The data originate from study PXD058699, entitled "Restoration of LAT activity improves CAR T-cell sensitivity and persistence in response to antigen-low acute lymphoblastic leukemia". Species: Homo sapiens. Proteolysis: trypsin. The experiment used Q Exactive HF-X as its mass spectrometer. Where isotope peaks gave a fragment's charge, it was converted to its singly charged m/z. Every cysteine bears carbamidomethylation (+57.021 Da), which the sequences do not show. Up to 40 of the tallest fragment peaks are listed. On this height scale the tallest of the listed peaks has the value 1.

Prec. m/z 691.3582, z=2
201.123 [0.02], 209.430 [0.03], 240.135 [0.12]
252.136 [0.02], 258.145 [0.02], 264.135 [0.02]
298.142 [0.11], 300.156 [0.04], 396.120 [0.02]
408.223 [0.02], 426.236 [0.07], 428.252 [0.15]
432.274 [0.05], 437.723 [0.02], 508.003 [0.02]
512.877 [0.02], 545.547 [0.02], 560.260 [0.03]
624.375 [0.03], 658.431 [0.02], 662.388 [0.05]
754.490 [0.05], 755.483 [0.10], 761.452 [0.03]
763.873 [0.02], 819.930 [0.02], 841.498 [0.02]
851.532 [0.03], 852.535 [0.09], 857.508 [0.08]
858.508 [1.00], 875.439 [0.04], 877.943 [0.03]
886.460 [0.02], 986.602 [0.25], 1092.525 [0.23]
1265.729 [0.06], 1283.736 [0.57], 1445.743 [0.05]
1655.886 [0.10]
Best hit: S(+79.97)VEKPVSSILSR
Conf.: high
PTMs: phosphorylation on S1
Precursor mass error: +0.3 ppm
Matched intensity: 46%
Backbone bonds with an ion: 4 of 11
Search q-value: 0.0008
From protein: Ena/VASP-like protein (EVL, Q9UI08)
Protein's organism: Homo sapiens
Measured neutral mass: 1380.702 Da
Order not fixed by the main ion series: S1-E3, S7-R12
Assigned peaks: int. SI = 201.123, int. EK-H2O = 240.135, int. EK = 258.145, b3-H3PO4 = 298.142, b3 = 396.120, b4-H3PO4 = 426.236, y6 = 662.388, y7 = 761.452, y8 = 858.508, y9 = 986.602